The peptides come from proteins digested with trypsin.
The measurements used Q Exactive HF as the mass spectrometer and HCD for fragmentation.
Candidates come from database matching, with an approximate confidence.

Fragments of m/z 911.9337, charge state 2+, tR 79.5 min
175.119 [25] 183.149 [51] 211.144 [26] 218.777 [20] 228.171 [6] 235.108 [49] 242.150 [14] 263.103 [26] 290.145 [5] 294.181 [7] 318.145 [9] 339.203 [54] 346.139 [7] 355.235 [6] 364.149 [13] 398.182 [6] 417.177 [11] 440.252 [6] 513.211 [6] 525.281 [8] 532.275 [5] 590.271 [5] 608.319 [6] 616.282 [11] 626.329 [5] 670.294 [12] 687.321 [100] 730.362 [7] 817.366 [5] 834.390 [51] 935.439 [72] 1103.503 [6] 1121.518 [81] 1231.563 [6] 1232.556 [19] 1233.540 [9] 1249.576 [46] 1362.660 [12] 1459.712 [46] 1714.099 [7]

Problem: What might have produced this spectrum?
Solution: DFTPIQWTFPWNDR
P(correct): 0.99
Next best: none found

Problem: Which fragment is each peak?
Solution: 175.119 = y1, 183.149 = int PI-CO, 211.144 = int PI, 235.108 = a2, 242.150 = int IQ, 263.103 = b2, 290.145 = y2, 339.203 = int PIQ, 346.139 = b3-H2O, 364.149 = b3, 398.182 = int PWN, 440.252 = int TPIQ, 513.211 = int PWND, 525.281 = int PIQW, 590.271 = y4, 616.282 = y9-H2O²⁺, 626.329 = int PIQWT, 670.294 = y5-NH3, 687.321 = y5, 730.362 = y11²⁺, 817.366 = y6-NH3, 834.390 = y6, 935.439 = y7, 1103.503 = y8-H2O, 1121.518 = y8, 1231.563 = y9-H2O, 1232.556 = y9-NH3, 1249.576 = y9, 1362.660 = y10, 1459.712 = y11

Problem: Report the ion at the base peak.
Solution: The peak at m/z 687.321 is y5: the last 5 residues (PWNDR), charge 1+.